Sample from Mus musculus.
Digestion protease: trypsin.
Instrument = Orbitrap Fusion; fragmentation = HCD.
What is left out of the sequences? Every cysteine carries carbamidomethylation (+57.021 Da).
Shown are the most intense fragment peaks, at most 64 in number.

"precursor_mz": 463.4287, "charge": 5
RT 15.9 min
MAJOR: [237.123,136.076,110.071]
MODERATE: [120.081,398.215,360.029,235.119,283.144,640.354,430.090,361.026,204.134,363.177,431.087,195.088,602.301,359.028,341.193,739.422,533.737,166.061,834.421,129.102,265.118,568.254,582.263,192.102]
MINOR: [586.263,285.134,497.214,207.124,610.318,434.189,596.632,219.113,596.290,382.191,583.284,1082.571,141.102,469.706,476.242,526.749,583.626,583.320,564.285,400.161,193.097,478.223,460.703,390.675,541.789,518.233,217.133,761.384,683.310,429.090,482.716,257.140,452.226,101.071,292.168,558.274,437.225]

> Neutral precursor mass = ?
Using (m/z − 1.00728) × 5, the mass is 2312.107 Da.

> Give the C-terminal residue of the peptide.
The residue is lysine (K).

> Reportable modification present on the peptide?
Yes, as follows: a diglycine remnant of ubiquitin on K16.

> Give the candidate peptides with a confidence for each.
TYFPHFDVSHGSAQVK[GG]GHGK
Probability: 0.99

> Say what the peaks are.
101.071 (imm Q), 110.071 (imm H), 120.081 (imm F), 129.102 (y1-H2O), 136.076 (imm Y), 195.088 (int. HG), 204.134 (y2), 207.124 (int. PH-CO), 235.119 (int. PH), 237.123 (a2), 257.140 (int. HF-CO), 265.118 (b2), 285.134 (int. HF), 341.193 (y3), 398.215 (y4), 400.161 (int. HFD), 437.225 (int. K[GG]GH), 497.214 (int. PHFD), 541.789 (y10++), 602.301 (y16+++), 610.318 (y11++), 640.354 (y5), 739.422 (y6), 834.421 (y15++), 1082.571 (y10)

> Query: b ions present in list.
b2.

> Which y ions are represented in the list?
y2, y3, y4, y5, y6, y10, y11, y15 and y16.

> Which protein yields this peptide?
Hemoglobin subunit alpha (Hba, P01942), residues 42 to 61 (not unique: other genes encoding it, 7).

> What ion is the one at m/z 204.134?
Identity of m/z 204.134: y2 - the last 2 residues (GK), charge 1+.